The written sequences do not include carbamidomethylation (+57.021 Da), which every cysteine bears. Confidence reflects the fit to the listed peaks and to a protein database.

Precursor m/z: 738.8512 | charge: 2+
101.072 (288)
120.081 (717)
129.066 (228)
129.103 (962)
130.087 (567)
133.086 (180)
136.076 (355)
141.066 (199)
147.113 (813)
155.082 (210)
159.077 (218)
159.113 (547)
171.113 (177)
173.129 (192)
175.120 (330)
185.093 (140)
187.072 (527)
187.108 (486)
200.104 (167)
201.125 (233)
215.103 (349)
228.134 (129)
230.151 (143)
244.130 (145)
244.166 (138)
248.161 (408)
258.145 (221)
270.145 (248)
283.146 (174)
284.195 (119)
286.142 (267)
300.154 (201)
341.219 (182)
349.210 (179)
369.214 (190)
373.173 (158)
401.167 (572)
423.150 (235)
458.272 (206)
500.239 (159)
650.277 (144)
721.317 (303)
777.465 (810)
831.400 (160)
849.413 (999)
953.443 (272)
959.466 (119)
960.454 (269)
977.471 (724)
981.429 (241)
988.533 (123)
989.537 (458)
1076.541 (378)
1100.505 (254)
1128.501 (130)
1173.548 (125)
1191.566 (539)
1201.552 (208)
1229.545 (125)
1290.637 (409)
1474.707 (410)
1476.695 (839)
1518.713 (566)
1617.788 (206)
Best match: no peptide assigned

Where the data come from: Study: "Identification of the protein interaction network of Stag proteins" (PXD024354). Source species: Homo sapiens. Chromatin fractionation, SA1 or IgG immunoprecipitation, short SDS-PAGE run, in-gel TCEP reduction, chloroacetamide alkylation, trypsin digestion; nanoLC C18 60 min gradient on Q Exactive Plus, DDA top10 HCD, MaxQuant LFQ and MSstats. Experimental condition: strain: HCT116 RAD21-mAID-mClover OsTIR1; material: chromatin-bound protein immunoprecipitate. Proteins were subjected to digestion with trypsin. The software merged each recognised isotope cluster into one peak at charge 1.